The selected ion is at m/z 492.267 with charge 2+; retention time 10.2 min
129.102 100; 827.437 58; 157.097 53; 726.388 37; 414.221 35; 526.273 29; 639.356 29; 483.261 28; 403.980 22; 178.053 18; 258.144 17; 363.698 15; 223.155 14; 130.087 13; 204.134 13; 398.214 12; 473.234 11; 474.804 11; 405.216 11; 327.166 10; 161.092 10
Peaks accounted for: y2 = 204.134, y4 = 398.214, y5 = 526.273, y6 = 639.356, y7 = 726.388, y7^2 = 363.698, y8 = 827.437, y8^2 = 414.221, b2 = 157.097, b3 = 258.144, y1-17 = 130.087, y8-18^2 = 405.216, b4-18 = 327.166, a2 = 129.102, p-18^2 = 483.261
ID: GVTSIQGHGK, probability 0.99
Calculated monoisotopic mass: 982.5196 Da; Matched intensity: 84%; Bond coverage: 6 of 9; Observed mass: 982.519 Da; Termini: one end was not made by the enzyme; Order not fixed by the main ion series: G1-V2, G7-H8, G9-K10

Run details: Sample conditions: material: biological traces on historical clothing; extract: SDS-PAGE single band, trypsin digest. Protein cleavage by trypsin. Tandem mass spectra were obtained on Orbitrap Astral.